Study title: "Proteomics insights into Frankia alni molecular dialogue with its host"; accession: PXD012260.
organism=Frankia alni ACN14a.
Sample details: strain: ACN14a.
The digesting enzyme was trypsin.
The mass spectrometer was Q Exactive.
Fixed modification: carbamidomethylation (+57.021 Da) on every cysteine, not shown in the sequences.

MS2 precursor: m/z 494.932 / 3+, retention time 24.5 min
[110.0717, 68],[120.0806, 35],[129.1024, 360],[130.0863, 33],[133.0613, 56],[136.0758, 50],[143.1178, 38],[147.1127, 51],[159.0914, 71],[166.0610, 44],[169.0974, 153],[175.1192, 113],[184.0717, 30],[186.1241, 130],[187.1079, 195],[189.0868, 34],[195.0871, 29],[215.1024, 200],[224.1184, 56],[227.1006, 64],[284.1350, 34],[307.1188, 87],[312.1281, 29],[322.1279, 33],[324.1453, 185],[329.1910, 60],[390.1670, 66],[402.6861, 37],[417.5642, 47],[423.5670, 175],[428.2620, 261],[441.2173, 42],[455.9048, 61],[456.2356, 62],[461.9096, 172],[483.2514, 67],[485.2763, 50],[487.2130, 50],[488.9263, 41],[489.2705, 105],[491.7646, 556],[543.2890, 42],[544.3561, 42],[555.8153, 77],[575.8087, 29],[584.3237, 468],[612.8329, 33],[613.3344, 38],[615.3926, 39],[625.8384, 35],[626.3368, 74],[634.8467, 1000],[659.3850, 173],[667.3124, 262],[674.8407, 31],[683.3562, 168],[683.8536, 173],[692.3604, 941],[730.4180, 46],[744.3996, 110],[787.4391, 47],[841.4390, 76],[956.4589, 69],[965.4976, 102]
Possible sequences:
1. VDTGKPWRDVPRG [near certain]
Modified residues: none
Chemical formula: C65H103N21O19
Intensity explained: 61%
Bonds covered: 8 of 12
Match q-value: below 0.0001
Protein: Acyl-CoA dehydrogenase (FRAAL0378, Q0RTP4)
Position in protein: 360-372
Taxon: Frankia alni
Order taken from the database: P6-R8, P11-G13
What each peak is:
W immonium	159.0914
internal GK	186.1241
a2	187.1079
b2	215.1024
y3	329.1910
y11^3	423.5670
y4	428.2620
y12^3	461.9096
b5-18	483.2514
parent-18^3	488.9263
y8^2	491.7646
y5	543.2890
y9^2	555.8153
y10-17^2	575.8087
y10^2	584.3237
y11-18^2	625.8384
y11^2	634.8467
y12-18^2	683.3562
y12-17^2	683.8536
y12^2	692.3604
y8-17	965.4976